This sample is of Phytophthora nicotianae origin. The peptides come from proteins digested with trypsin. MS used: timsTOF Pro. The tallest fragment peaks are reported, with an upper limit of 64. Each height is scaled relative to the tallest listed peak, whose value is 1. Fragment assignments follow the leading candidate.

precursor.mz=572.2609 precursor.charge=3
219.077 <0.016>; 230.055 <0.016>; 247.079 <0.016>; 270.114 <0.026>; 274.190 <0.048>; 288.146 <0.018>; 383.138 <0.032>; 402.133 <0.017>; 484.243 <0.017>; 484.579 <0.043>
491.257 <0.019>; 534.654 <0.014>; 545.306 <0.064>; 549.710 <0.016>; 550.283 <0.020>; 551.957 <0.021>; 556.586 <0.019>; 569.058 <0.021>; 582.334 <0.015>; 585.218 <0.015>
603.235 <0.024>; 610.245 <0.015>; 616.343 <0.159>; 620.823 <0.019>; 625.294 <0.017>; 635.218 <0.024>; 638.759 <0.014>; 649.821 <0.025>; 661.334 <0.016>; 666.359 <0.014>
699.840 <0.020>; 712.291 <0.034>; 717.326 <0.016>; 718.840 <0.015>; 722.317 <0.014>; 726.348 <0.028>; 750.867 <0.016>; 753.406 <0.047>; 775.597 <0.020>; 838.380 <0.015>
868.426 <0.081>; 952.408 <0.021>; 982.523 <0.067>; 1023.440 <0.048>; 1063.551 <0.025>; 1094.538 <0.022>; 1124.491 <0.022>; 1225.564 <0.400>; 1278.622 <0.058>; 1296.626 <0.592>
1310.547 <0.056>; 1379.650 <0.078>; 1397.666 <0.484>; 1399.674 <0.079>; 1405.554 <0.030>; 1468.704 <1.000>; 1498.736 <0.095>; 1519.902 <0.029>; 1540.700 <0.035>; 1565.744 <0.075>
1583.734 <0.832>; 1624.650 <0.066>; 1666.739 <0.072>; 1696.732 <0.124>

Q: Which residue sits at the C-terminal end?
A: Arginine, i.e. R.

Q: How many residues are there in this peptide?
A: 16 residues long.

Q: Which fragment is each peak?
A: y2 +VR (274.190), y5 +GVD (545.306), y6 +A (616.343), y7 +H (753.406), y8 +D (868.426), y9++ +I (491.257), y11 +N[+0.9840]E (1225.564), y12 +A (1296.626), y13 +T (1397.666), y14 +A (1468.704), y15 +D (1583.734), b2 +MD (247.079), y12-H2O (1278.622), y13-H2O (1379.650), y14-NH3++ (726.348), y15-H2O (1565.744), b14-H2O++ (712.291), a2 (219.077)

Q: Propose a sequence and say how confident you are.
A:
  MDATAN[+0.9840]EIDHAGVDVR, fairly confident, 95%

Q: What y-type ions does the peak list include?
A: y2, y5, y6, y7, y8, y9, y11, y12, y13, y14 and y15.

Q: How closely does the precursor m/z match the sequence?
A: m/z calculated: 572.2615. Resulting error: -1.1 ppm.